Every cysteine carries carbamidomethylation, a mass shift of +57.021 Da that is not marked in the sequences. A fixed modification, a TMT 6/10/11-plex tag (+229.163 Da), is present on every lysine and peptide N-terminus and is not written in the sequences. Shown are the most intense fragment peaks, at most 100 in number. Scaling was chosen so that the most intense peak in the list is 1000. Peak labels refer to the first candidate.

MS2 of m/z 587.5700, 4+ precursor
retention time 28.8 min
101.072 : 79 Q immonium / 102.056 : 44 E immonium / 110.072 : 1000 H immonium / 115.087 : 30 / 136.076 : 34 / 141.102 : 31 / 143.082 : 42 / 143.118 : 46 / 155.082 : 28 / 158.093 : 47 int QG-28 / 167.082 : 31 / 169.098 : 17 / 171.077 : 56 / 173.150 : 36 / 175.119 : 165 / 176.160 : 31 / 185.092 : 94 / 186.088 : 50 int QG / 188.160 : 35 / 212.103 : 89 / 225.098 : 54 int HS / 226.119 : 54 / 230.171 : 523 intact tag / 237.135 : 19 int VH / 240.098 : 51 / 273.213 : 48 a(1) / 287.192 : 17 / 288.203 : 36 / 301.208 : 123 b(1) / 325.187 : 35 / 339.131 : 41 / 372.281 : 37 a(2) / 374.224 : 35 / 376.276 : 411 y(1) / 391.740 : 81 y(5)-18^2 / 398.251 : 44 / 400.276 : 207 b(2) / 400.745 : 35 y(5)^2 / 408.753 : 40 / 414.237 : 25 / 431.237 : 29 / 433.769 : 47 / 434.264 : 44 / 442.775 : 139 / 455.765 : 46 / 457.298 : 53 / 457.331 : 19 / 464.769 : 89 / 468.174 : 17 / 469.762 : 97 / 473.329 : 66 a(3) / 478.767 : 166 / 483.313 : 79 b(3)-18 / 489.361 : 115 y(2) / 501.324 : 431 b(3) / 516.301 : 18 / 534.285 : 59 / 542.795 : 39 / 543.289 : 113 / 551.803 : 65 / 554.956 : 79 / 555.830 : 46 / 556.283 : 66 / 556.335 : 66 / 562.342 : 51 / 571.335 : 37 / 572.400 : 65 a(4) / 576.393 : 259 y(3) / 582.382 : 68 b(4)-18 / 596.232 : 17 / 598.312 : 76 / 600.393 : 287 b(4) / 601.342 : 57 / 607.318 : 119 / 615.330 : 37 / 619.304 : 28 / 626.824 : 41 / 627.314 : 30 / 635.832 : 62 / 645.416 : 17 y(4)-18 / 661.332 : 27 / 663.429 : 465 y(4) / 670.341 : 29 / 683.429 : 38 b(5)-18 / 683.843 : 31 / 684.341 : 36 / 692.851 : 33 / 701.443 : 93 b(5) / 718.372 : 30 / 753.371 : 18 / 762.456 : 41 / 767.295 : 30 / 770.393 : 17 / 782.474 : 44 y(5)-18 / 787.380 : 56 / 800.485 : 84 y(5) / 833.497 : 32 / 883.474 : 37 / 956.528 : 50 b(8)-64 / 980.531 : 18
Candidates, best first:
  AVTVTM(+15.99)GDEQGNVHSSLK (prob. 0.90)
PTMs: oxidation on M6; Elemental formula: C93[13C]8H169N25[15N]2O34S; Calculated mass: 2346.2255 Da; Error: +10.8 ppm; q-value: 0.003; Protein: Ryanodine receptor 1 (Ryr1, E9PZQ0); Neutral mass: 2346.251 Da; Residues whose order the peaks leave open: M6-V13

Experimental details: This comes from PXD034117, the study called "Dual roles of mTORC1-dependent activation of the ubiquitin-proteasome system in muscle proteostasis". Biological source: Mus musculus. Protease used: trypsin. Recorded on Q Exactive HF.